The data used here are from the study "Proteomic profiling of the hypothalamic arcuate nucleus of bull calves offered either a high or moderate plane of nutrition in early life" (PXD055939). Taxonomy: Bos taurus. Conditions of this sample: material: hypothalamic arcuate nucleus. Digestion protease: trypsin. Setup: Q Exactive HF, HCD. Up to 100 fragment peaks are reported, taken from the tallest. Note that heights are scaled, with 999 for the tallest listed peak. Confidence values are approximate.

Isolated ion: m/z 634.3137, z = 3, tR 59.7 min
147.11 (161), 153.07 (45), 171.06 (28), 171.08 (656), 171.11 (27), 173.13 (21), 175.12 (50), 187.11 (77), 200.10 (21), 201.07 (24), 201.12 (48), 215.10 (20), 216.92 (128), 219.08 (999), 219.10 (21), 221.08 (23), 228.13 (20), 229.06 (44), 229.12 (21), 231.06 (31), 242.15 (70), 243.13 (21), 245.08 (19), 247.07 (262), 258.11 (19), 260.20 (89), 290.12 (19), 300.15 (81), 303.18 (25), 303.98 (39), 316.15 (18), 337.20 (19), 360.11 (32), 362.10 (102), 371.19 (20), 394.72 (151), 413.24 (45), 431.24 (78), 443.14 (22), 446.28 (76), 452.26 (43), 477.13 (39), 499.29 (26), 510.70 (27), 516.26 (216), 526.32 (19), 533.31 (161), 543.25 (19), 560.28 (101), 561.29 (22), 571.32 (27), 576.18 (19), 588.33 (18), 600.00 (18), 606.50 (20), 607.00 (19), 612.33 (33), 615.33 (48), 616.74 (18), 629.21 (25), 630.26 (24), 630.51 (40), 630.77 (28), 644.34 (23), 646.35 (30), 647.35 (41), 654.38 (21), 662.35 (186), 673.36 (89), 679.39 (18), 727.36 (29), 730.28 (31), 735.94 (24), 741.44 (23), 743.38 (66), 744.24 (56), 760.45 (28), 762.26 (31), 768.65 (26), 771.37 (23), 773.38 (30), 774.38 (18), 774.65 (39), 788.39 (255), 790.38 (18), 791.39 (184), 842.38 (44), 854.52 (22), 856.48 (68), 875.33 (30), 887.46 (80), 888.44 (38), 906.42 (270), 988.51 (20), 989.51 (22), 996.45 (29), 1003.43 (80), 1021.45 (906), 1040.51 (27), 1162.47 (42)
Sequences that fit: {"LQQELDDATVDLEQQR": 0.90}
Mods: none
Calculated monoisotopic mass: 1899.9174 Da
Intensity explained: 12%
Backbone bonds with an ion: 11 of 15
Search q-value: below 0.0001
Protein: Myosin heavy chain 14 (MYH14, A0AAA9S4Q7)
Marked peaks: 175.12 (y1) | 242.15 (b2) | 303.18 (y2) | 431.24 (y3) | 543.25 (y4-NH3) | 560.28 (y4) | 612.33 (b5) | 673.36 (y5) | 727.36 (b6) | 771.37 (y6-NH3) | 788.39 (y6) | 887.46 (y7) | 988.51 (y8) | 989.51 (y8 iso1) | 996.45 (b9-H2O)
Probable second peptide in the scan: DMDDEESWIK (2+), giving 147.11 (y1) | 247.07 (b2) | 260.20 (y2) | 362.10 (b3) | 446.28 (y3) | 477.13 (b4) | 533.31 (y4) | 662.35 (y5) | 791.39 (y6) | 906.42 (y7) | 1021.45 (y8)